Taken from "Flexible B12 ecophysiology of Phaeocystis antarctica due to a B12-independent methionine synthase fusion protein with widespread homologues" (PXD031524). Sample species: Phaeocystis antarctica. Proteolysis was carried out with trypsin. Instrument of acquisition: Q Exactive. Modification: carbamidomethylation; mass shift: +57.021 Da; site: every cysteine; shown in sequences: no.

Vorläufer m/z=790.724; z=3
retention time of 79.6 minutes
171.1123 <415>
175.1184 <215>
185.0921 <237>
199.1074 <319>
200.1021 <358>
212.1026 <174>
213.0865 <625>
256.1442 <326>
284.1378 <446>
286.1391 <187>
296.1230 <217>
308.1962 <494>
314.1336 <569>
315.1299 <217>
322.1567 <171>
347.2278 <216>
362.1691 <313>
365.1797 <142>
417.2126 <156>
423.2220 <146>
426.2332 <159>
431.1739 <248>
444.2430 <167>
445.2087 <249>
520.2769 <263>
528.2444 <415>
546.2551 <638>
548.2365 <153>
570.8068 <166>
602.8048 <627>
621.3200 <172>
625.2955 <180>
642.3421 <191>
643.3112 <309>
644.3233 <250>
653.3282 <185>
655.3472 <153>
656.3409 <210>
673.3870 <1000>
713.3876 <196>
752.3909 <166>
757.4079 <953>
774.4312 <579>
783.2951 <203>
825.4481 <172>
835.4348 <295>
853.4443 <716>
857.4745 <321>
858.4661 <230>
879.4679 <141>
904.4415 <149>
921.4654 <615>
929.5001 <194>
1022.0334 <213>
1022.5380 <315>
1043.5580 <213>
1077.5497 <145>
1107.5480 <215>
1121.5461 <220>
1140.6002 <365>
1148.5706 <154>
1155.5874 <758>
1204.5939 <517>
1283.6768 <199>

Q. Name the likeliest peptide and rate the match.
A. TPPSYPPIPDTPWM(+15.99)TPTQSLK 99%

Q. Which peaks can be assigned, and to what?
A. 347.23: y3 | 673.39: y6 | 774.43: y7 | 921.47: y8 | 1107.55: y9 | 1204.59: y10 | 602.80: y10^2+ | 653.33: y11^2+ | 199.11: b2 | 546.26: b5 | 643.31: b6 | 853.44: b8 | 757.41: y7-17 | 857.47: y8-64 | 904.44: y8-17 | 1140.60: y10-64 | 570.81: y10-64^2+ | 644.32: y11-18^2+ | 365.18: b4-18 | 528.24: b5-18 | 625.30: b6-18 | 835.43: b8-18 | 1148.57: b11-18 | 171.11: a2 | 825.45: a8 | 185.09: int. PS | 213.09: int. PD | 256.14: int. PW-28 | 284.14: int. PW | 296.12: int. PDT-18 | 308.20: int. PPI | 314.13: int. PDT | 423.22: int. PIPD | 431.17: int. PWM(+15.99) | 445.21: int. PPSY | 520.28: int. PPIPD | 621.32: int. PPIPDT | 655.35: int. PSYPPI

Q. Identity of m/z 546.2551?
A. m/z 546.2551 is identified as b5, representing the first 5 residues (TPPSY), charge 1+.

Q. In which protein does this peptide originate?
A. Ubiquitin-like domain-containing protein (PANT1444_LOCUS358, A0A7S0H5B8), residues 86 to 106.

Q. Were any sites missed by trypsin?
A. No missed cleavages.

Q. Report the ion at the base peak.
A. It is y6 at m/z 673.3870: the last 6 residues (PTQSLK), charge 1+.